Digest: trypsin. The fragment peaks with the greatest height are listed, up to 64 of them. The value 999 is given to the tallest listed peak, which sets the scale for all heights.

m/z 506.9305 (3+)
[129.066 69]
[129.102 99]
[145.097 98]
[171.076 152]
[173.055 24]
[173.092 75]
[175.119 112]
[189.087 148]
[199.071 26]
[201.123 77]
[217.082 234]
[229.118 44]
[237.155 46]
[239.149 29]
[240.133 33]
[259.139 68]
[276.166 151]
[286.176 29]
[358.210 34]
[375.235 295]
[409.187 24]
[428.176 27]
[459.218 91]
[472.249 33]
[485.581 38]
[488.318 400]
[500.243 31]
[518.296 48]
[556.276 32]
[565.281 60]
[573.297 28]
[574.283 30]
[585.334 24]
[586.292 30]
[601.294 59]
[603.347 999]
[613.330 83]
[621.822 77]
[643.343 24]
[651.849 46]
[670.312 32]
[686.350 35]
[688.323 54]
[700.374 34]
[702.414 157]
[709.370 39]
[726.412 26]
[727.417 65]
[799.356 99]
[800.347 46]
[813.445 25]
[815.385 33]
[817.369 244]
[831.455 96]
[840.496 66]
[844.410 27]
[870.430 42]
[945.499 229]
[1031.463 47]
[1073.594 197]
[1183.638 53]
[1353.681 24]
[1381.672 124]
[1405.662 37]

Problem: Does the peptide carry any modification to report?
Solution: No, none.

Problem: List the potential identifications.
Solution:
#1 TDTQKNEVDLVTR (99%)

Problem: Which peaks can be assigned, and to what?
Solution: 175.119 [y(1)]; 189.087 [a(2)]; 199.071 [b(2)-H2O]; 201.123 [int(VT)]; 217.082 [b(2)]; 229.118 [int(EV)]; 259.139 [y(2)-NH3]; 276.166 [y(2)]; 358.210 [y(3)-NH3]; 375.235 [y(3)]; 409.187 [b(7)^2]; 428.176 [b(4)-H2O]; 472.249 [int(TQKN)]; 488.318 [y(4)]; 556.276 [b(5)-H2O]; 574.283 [b(5)]; 585.334 [y(5)-H2O]; 603.347 [y(5)]; 643.343 [y(11)-NH3^2]; 651.849 [y(11)^2]; 670.312 [b(6)-H2O]; 688.323 [b(6)]; 702.414 [y(6)]; 709.370 [y(12)^2]; 799.356 [b(7)-H2O]; 800.347 [b(7)-NH3]; 813.445 [y(7)-H2O]; 817.369 [b(7)]; 831.455 [y(7)]; 945.499 [y(8)]; 1031.463 [b(9)]; 1073.594 [y(9)]; 1183.638 [y(10)-H2O]
Likely interfering peptide: TALLLDHTK (2+), giving 173.092 [b(2)]; 286.176 [b(3)]; 500.243 [y(4)]; 613.330 [y(5)]; 726.412 [y(6)]